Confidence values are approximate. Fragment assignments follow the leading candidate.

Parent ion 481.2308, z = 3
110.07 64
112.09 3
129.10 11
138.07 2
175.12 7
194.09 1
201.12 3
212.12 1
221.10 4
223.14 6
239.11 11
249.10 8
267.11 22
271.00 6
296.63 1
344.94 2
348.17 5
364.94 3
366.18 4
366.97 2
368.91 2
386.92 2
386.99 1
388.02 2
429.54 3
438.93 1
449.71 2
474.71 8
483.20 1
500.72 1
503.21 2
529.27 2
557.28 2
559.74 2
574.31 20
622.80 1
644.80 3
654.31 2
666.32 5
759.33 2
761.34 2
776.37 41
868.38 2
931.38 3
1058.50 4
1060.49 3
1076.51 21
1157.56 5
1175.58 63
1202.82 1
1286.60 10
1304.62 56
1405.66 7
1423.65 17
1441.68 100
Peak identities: parent (1441.68); immonium H (110.07); y10 (1175.58); y11 (1304.62); y6 (776.37); b2 (267.11); y9 (1076.51); y4 (574.31); a2 (239.11); y11-H2O (1286.60); y8²⁺ (474.71); b2-H2O (249.10); y1 (175.12); y3²⁺ (223.14); b3-H2O (348.17); y10-H2O (1157.56); b6 (666.32); b3 (366.18); y9-H2O (1058.50); y8-NH3 (931.38); immonium R-NH3 (112.09); y4-NH3 (557.28); b8 (868.38)
Plausible peptides:
#1 HEVKGDSDENRR [99%]
Modified residues: none; Formula: C56H92N22O23; Theoretical neutral mass: 1440.6706 Da; Precursor error: +0.0 ppm; Explained intensity: 84%; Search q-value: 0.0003; Residues the ladder does not order: G5-D6, S7-D8, N10-R11

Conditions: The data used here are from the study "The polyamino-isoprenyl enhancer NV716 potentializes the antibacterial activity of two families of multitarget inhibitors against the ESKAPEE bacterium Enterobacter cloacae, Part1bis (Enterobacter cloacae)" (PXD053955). This one is from Enterobacter cloacae. Experimental condition: strain: ATCC 23355; material: cell lysate; extract: streptavidin enrichment of click-labelled proteins. Protease: trypsin. What were the spectra measured on? Q Exactive Plus. Note that fragments of known charge are reported as if singly charged.